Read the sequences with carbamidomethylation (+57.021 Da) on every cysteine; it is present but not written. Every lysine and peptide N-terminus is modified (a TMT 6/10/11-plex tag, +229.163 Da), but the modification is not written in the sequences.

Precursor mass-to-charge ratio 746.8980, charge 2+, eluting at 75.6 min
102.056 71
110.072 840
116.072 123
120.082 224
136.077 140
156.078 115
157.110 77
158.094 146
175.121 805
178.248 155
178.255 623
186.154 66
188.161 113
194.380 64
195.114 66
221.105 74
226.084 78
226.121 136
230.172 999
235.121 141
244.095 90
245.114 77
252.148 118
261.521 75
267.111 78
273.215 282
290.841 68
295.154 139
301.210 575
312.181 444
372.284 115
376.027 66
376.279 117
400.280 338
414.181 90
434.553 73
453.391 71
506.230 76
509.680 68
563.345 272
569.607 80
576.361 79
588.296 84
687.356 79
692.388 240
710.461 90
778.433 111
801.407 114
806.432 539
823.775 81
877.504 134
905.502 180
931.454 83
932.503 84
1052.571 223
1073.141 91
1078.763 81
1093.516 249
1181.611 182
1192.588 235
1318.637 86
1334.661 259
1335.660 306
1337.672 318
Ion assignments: 102.056 [E immonium], 110.072 [H immonium], 120.082 [F immonium], 136.077 [Y immonium], 157.110 [y1-H2O], 158.094 [y1-NH3], 175.121 [y1], 226.084 [int(EN-H2O)], 230.172 [whole tag], 244.095 [int(EN)], 267.111 [int(EH)], 273.215 [a1], 295.154 [y2-NH3], 301.210 [b1], 312.181 [y2], 372.284 [a2], 400.280 [b2], 414.181 [int(FEH)], 506.230 [int(VYEN)], 563.345 [b3], 588.296 [y4], 692.388 [b4], 778.433 [a5], 801.407 [y6], 806.432 [b5], 877.504 [a6], 905.502 [b6], 1052.571 [b7], 1093.516 [y8], 1181.611 [b8], 1192.588 [y9]
What it could be:
- AVYENVFEHR (99%)
Modified residues: only the fixed ones; Elemental formula: C65[13C]4H102N17[15N]O19; Calculated monoisotopic mass: 1491.7673 Da; Error: +9.5 ppm; Share of listed intensity explained: 66%; Backbone bonds with an ion: 9 of 9; Protein match: 5'-nucleotidase SurE (surE, B8FYS8); Precursor neutral mass: 1491.781 Da

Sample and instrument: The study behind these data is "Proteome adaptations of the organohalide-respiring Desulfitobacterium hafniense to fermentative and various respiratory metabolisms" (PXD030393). The sample was sourced from Desulfitobacterium hafniense DCB-2. Protein cleavage by trypsin. Instrument: Orbitrap Fusion Lumos, HCD.